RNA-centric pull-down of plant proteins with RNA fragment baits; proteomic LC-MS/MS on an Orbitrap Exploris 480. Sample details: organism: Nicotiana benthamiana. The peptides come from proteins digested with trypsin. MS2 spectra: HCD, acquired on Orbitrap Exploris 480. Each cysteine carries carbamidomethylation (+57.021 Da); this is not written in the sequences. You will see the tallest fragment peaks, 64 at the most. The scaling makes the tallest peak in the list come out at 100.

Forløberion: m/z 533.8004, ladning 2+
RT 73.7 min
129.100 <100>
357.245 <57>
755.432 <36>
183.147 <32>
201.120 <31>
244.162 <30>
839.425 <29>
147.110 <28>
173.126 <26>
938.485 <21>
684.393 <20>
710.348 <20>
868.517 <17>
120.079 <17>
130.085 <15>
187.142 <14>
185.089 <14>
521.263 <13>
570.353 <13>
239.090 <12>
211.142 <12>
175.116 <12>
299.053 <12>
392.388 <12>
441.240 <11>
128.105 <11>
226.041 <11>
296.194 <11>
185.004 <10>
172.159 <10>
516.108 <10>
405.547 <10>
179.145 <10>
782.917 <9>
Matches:
- KVGFYDPIK	very high, 98%
Mods: none
Elemental formula: C52H79N11O13
Explained intensity: 43%
Precursor neutral mass: 1065.586 Da
Order taken from the database: G3-D6, P7-I8
Annotated peaks: 120.079 is imm. F, 129.100 is y1-H2O, 130.085 is y1-NH3, 147.110 is y1, 211.142 is b2-NH3, 357.245 is y3, 710.348 is b6, 839.425 is y7, 938.485 is y8